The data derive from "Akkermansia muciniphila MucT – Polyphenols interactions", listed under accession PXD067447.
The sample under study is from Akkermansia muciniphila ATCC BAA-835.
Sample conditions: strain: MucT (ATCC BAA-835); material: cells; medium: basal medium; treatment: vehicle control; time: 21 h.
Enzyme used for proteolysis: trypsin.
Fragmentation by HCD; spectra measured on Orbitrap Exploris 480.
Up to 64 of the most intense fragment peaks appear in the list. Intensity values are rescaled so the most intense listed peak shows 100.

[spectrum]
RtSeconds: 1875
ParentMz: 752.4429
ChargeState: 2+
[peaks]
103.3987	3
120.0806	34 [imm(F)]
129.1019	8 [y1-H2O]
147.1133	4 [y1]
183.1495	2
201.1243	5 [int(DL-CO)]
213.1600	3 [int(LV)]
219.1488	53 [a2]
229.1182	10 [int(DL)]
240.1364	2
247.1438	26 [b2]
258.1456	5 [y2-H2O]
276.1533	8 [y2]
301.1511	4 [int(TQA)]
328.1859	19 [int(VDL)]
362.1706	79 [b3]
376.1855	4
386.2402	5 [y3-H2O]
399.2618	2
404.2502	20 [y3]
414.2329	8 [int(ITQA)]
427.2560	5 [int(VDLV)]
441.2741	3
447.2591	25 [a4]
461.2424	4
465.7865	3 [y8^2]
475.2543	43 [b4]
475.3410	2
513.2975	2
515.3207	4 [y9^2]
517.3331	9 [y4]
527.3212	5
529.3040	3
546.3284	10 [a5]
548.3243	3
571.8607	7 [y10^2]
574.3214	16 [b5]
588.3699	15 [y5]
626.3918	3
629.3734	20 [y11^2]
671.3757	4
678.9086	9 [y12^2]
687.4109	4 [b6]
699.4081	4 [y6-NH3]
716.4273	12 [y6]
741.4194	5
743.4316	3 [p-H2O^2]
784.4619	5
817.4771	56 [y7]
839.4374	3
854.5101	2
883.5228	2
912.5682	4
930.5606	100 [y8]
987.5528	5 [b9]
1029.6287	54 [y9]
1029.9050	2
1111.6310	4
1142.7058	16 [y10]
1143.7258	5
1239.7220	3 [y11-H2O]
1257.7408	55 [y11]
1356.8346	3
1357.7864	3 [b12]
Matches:
1. FVDLVITQAIKEK 99%
Modifications: none
Elemental formula: C70H118N16O20
Calculated monoisotopic mass: 1502.8708 Da
Error: +0.3 ppm
Backbone bonds with an ion: 12 of 12
Source protein: Type II secretion system protein E (Amuc_1585, B2ULL8)
Protein's organism: Akkermansia muciniphila
Neutral mass: 1502.871 Da
Stretches of unproven order: none